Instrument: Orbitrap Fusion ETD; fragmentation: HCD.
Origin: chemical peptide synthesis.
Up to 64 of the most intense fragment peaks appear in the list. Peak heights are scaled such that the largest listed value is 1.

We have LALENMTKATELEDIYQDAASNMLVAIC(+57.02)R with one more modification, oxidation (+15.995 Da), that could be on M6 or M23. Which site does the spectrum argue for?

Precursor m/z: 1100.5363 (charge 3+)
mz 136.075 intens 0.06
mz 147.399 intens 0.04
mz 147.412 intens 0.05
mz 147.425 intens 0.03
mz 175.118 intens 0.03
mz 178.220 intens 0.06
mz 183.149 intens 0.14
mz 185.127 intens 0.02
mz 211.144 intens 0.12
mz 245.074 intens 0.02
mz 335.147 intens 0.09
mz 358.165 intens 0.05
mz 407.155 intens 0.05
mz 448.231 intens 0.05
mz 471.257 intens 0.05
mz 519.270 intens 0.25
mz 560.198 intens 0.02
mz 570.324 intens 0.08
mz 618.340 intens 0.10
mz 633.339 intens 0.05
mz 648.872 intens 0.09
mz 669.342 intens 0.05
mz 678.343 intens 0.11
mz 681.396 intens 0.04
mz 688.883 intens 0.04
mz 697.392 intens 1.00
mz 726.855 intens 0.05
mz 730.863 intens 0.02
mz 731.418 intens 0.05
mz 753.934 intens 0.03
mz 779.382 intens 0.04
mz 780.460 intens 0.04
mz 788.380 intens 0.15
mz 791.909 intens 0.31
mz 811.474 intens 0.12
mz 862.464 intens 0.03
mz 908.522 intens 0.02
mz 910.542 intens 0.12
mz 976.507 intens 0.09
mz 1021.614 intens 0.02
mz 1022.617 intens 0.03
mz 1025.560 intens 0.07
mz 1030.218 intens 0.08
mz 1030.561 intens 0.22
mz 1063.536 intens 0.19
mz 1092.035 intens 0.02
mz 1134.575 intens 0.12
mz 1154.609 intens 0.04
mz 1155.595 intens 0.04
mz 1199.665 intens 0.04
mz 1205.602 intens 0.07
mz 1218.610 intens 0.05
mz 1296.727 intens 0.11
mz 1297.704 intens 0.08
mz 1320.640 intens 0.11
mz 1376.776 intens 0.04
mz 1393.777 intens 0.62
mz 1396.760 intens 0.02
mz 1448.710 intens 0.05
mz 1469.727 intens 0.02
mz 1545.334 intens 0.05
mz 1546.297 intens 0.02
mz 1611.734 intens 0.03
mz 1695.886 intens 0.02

There is a fit between b14++ at 788.380, y9+ at 1063.536 and y10+ at 1134.575 and M6, and none between b14++ at 788.380, y9+ at 1063.536 and y10+ at 1134.575 and M23. So it is M6: LALENM(+15.99)TKATELEDIYQDAASNMLVAIC(+57.02)R.

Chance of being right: 0.99
Assigned peaks: 136.08 -> Y immonium; 175.12 -> y1+; 185.13 -> b2+; 335.15 -> y2+; 358.17 -> int(LED); 407.16 -> int(YQD); 448.23 -> y3+; 519.27 -> y4+; 618.34 -> y5+; 730.86 -> b13++; 731.42 -> y6+; 779.38 -> b14-H2O++; 788.38 -> b14++; 862.46 -> y7+; 976.51 -> y8+; 1025.56 -> b10-CH4SO+; 1063.54 -> y9+; 1134.58 -> y10+; 1154.61 -> b11-CH4SO+; 1155.60 -> b11-CH4SO+ iso1; 1205.60 -> y11+; 1218.61 -> b11+; 1320.64 -> y12+; 1448.71 -> y13+; 1611.73 -> y14+